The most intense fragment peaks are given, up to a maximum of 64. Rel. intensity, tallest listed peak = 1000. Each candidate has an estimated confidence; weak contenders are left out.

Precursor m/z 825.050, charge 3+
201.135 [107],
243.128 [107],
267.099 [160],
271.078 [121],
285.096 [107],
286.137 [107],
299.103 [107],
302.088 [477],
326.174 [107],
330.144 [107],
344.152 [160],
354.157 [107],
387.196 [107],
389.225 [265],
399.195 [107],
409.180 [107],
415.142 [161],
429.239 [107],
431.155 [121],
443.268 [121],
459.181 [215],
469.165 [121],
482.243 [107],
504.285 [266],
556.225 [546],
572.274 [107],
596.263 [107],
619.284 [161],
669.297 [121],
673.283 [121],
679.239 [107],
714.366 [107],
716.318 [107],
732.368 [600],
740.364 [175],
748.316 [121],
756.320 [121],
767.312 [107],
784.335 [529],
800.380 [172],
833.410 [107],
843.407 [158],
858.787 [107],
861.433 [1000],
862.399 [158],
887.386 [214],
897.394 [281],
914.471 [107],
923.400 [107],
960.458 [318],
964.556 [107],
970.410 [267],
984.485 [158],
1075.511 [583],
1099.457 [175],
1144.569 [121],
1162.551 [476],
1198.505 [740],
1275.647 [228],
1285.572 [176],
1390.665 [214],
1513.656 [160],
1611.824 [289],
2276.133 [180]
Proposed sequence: DGELPVEDDIDLSDVELDDLEK
Match probability: 0.90
Mods: none
Elemental formula: C104H165N23O46
Share of listed intensity explained: 42%
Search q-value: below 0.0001
Protein: Protein disulfide-isomerase A6 (Pdia6, Q922R8)
Residues: 416-437
Taxon: Mus musculus
Precursor neutral mass: 2472.128 Da
Ions assigned: 619.28 -> y(5), 732.37 -> y(6), 861.43 -> y(7), 1075.51 -> y(9), 1162.55 -> y(10), 1275.65 -> y(11), 1390.67 -> y(12), 970.41 -> b(9), 1198.51 -> b(11), 1513.66 -> b(14), 714.37 -> y(6)-H2O, 843.41 -> y(7)-H2O, 923.40 -> y(16)-NH3 2+, 326.17 -> int. PVE, 429.24 -> int. IDLS, 556.23 -> int. PVEDD

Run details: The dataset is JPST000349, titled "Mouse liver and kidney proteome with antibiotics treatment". The sample was sourced from Mus musculus. Protease: trypsin. Spectrometer: TripleTOF 5600.